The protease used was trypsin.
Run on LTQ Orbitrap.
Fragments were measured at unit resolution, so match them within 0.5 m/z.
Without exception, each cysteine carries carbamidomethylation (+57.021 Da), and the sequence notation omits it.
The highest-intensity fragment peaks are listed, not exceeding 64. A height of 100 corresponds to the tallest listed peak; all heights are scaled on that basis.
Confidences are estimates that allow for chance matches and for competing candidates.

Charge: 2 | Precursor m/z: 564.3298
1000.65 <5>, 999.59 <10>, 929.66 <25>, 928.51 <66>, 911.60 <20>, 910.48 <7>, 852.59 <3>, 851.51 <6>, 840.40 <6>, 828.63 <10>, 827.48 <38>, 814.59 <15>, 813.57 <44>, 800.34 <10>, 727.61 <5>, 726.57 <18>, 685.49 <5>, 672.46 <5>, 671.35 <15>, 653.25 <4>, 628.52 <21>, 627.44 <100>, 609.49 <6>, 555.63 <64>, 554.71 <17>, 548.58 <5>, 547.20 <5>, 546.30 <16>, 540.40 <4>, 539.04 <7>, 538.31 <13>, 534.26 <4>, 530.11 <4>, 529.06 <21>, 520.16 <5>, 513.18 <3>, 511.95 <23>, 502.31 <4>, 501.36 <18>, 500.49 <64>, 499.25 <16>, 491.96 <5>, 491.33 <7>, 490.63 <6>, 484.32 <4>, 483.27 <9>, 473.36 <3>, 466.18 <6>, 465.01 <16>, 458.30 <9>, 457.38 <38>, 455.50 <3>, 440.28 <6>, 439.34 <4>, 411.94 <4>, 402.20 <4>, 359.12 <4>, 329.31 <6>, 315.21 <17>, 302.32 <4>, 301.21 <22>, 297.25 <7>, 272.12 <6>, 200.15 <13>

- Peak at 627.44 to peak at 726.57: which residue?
  A residue mass of 99.07, that of valine (V), matches the observed gap of 99.13.

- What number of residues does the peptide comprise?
  11 amino acid residues.

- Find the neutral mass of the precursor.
  Evaluating 2 × (m/z − 1.00728) gives 1126.645 Da.

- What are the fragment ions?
  301.21 y3
457.38 y4
627.44 y6
726.57 y7
813.57 y8
928.51 y9
465.01 y9^2
529.06 y10^2
200.15 b2
315.21 b3
402.20 b4
671.35 b7
827.48 b8
439.34 y4-H2O
440.28 y4-NH3
910.48 y9-H2O
911.60 y9-NH3
297.25 b3-H2O
483.27 b5-H2O
540.40 b6-H2O
555.63 parent-H2O^2
458.30 y4 13C
628.52 y6 13C
672.46 b7 13C
727.61 y7 13C
814.59 y8 13C
828.63 b8 13C
929.66 y9 13C

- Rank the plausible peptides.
  AKDSVGIRPGK 0.99